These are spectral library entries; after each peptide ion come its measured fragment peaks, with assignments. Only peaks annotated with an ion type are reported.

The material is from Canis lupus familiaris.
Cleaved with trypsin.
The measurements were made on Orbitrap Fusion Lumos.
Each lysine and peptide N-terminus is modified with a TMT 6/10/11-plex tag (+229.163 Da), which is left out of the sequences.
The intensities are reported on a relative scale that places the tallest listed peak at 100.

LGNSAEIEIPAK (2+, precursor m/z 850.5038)
(230.1698 | 74) cleaved tag, (315.2598 | 9) a1, (343.2537 | 13) b1, (376.2753 | 39) y1, (447.3132 | 9) y2,
(514.3185 | 12) b3, (544.3655 | 100) y3, (573.3535 | 10) a4, (601.3487 | 15) b4, (657.4482 | 13) y4,
(773.4351 | 11) a6, (786.4940 | 12) y5, (801.4296 | 46) b6, (841.4938 | 14) precursor-H2O++, (914.5142 | 18) b7,
(1043.5582 | 78) b8, (1156.6420 | 36) b9
Confidence: confident

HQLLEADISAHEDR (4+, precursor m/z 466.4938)
(101.0712 | 9) imm(Q), (110.0710 | 12) imm(H), (175.1185 | 26) y1, (184.1178 | 10) b1++, (201.1229 | 12) int(IS),
(215.1386 | 12) int(LE-CO), (230.1700 | 24) cleaved tag, (243.1338 | 11) int(LE), (267.1085 | 5) int(HE), (290.1455 | 15) y2,
(304.6894 | 13) b3++, (314.1459 | 5) y5++, (339.2339 | 13) a1, (361.2314 | 6) b4++, (367.2287 | 66) b1,
(414.2037 | 8) y7++, (419.1887 | 19) y3, (425.7531 | 6) b5++, (495.2875 | 100) b2, (518.7851 | 5) b7++,
(556.2472 | 40) y4, (580.3762 | 17) a3, (608.3719 | 22) b3, (627.2845 | 19) y5, (714.3170 | 60) y6,
(827.4008 | 15) y7, (942.4291 | 9) y8, (1013.4648 | 12) y9
Confidence: confident

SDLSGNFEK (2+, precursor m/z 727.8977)
(230.1698 | 100) cleaved tag, (289.2070 | 8) a1, (317.2022 | 15) b1, (376.2755 | 48) y1, (432.2287 | 92) b2,
(505.3183 | 17) y2, (545.3135 | 21) b3, (632.3450 | 20) b4, (652.3873 | 16) y3, (689.3662 | 12) b5,
(766.4297 | 8) y4, (775.4153 | 12) a6, (803.4092 | 28) b6, (823.4518 | 25) y5, (910.4828 | 29) y6,
(922.4835 | 12) a7, (950.4782 | 16) b7, (1023.5677 | 28) y7, (1051.5280 | 9) a8, (1079.5189 | 22) b8,
(1138.5934 | 13) y8
Confidence: confident